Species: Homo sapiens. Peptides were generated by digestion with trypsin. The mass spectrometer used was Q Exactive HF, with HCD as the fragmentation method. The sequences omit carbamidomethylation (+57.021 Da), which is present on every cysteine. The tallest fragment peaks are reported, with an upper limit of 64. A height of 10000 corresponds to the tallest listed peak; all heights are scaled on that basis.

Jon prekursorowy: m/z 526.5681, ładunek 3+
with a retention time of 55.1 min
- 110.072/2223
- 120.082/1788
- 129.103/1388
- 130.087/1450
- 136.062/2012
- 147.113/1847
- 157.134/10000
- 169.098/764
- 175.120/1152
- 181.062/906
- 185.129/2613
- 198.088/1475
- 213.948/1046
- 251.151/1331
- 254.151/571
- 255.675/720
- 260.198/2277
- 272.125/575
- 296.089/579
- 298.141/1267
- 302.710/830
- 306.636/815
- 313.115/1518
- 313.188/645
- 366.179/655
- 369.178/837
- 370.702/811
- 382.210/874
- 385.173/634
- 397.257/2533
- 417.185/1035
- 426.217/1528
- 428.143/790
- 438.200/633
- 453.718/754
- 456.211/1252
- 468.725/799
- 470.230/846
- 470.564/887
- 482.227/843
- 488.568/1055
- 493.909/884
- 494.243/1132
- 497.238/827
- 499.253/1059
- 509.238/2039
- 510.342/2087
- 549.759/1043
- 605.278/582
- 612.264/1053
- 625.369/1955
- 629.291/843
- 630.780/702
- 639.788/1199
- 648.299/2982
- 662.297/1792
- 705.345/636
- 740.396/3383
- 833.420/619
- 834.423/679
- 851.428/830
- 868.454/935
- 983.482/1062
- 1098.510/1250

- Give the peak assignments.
  147.113	y1
260.198	y2
397.257	y3
510.342	y4
255.675	y4(2+)
625.369	y5
313.188	y5(2+)
740.396	y6
370.702	y6(2+)
868.454	y7
983.482	y8
1098.510	y9
549.759	y9(2+)
185.129	b2
129.103	y1-18
130.087	y1-17
851.428	y7-17
426.217	y7-17(2+)
605.278	y10-17(2+)
648.299	y11-98(2+)
254.151	b3-98
382.210	b4-98
497.238	b5-98
612.264	b6-98
157.134	a2
493.909	precursor-98(3+)
251.151	int. IH
366.179	int. DIH
110.072	immonium H
494.243	precursor-98(3+)+i

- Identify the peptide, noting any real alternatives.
  ALS(+79.97)QDDQDDIHLK [near certain]

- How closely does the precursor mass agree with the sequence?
  From the calculated m/z, 526.5663, an error of +3.4 ppm follows.

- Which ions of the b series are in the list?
  b2.